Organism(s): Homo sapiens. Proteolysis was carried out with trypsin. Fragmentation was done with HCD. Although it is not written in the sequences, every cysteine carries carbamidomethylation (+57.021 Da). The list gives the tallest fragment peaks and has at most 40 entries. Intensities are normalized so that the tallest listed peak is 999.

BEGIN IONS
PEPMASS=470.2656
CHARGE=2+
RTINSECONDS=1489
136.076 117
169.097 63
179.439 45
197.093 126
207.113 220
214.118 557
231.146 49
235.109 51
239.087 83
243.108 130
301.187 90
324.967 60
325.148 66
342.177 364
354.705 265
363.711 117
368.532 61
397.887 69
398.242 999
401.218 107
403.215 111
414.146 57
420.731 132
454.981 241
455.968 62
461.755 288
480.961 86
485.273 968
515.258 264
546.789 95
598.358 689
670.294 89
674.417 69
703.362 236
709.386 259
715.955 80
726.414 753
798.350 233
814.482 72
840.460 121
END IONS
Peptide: VNQLSPPGK (99%)
Elemental formula: C41H70N12O13; Calculated monoisotopic mass: 938.5185 Da; Error: -2.0 ppm; Explained intensity: 69%; Taxon: Homo sapiens; Neutral mass: 938.517 Da; Order taken from the database: P7-K9
Ion assignments: y3 301.187, y4 398.242, y5 485.273, y6 598.358, y7 726.414, y7^2 363.711, y8 840.460, y8^2 420.731, b2 214.118, b3 342.177, y7-NH3 709.386, y7-H2O^2 354.705, b2-NH3 197.093, b3-NH3 325.148, precursor-NH3^2 461.755, internal-NQ 243.108